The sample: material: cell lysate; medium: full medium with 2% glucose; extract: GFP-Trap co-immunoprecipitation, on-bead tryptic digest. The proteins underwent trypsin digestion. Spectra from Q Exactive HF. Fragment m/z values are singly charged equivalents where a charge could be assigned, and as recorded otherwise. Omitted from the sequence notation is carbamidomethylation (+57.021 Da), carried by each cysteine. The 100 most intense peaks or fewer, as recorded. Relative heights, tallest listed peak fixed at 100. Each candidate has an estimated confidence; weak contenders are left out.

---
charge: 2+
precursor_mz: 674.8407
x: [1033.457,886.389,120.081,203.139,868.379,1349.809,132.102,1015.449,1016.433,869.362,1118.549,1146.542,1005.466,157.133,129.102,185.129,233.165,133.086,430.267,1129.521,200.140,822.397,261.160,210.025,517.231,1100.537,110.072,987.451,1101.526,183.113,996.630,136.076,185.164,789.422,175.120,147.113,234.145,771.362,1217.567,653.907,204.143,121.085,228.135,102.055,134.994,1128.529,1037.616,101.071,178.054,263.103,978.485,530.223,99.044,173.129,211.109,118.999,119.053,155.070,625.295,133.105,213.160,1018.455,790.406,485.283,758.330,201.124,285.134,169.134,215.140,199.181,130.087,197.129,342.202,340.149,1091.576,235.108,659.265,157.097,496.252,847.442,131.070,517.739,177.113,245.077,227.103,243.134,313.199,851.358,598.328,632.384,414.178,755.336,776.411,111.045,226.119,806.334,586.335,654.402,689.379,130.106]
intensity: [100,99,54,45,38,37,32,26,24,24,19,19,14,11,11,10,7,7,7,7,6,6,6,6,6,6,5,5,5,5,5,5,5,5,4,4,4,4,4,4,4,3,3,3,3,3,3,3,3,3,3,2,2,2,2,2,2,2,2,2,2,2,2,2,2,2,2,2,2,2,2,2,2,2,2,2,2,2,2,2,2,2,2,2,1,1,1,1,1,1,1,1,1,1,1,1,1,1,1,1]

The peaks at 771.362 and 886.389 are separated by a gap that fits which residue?
The two peaks differ by 115.027; this matches aspartate (D), residue mass 115.027.

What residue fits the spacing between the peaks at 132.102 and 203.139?
A gap of 71.037 fits alanine (A), residue mass 71.037.

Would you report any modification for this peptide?
The answer is no.

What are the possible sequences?
QVEREEDFIAL
Probability correct: 0.99

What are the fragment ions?
101.071 → a1
102.055 → imm. E
120.081 → imm. F
121.085 → imm. F iso1
132.102 → y1
133.105 → y1 iso1
185.129 → y2-H2O
200.140 → a2
203.139 → y2
204.143 → y2 iso1
211.109 → b2-NH3
228.135 → b2
233.165 → FI-CO internal
235.108 → DF-CO internal
245.077 → ED internal
261.160 → FI internal
263.103 → DF internal
340.149 → b3-NH3
496.252 → b4-NH3
517.231 → b8++
530.223 → REED internal
625.295 → b5-NH3
771.362 → b6
868.379 → b7-H2O
869.362 → b7-NH3
886.389 → b7
1005.466 → a8
1015.449 → b8-H2O
1016.433 → b8-NH3
1033.457 → b8
1118.549 → a9
1128.529 → b9-H2O
1129.521 → b9-NH3
1146.542 → b9
1217.567 → b10